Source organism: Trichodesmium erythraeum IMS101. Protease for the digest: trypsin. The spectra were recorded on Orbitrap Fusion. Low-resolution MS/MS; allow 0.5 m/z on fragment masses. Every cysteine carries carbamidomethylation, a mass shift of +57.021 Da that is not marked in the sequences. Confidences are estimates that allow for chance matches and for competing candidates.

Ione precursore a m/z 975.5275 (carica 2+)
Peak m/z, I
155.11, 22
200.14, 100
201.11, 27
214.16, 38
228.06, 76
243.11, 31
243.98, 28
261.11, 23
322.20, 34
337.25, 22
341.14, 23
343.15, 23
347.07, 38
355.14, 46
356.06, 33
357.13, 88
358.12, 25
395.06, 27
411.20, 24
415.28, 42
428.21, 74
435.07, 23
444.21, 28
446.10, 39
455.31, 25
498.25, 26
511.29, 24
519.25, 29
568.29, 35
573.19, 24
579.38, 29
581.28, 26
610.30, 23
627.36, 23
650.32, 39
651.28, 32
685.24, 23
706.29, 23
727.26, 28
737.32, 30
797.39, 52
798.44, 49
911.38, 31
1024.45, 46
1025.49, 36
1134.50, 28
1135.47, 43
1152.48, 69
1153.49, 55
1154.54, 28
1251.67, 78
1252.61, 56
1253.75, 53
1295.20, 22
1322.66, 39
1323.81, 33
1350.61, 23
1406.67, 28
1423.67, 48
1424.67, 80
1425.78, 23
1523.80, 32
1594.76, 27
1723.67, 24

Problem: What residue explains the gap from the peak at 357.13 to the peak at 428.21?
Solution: The spacing comes out at 71.08. That corresponds to alanine (A), residue mass 71.04.

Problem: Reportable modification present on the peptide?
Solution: No, nothing to report.

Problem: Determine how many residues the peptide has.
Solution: 18 residues.

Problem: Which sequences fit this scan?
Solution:
- NIEAVTAVQNIFASGLFR, probability 0.99

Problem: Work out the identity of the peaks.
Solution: 200.14 [a2], 228.06 [b2], 322.20 [y2], 357.13 [b3], 358.12 [b3 M+1], 411.20 [b4-NH3], 428.21 [b4], 435.07 [y3], 579.38 [y5], 610.30 [b6-H2O], 650.32 [y6], 797.39 [y7], 1024.45 [y9], 1025.49 [y9 M+1], 1134.50 [y10-H2O], 1152.48 [y10], 1251.67 [y11], 1252.61 [y11 M+1], 1322.66 [y12], 1323.81 [y12 M+1], 1406.67 [y13-NH3], 1423.67 [y13]

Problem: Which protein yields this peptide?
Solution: Glycerol-3-phosphate dehydrogenase [NAD(P)+] (gpsA, Q114K6), residues 156 to 173.

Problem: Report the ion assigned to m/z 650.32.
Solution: At m/z 650.32: y6, corresponding to the last 6 residues (ASGLFR), charge 1+.

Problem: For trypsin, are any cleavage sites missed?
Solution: Missed cleavages: none.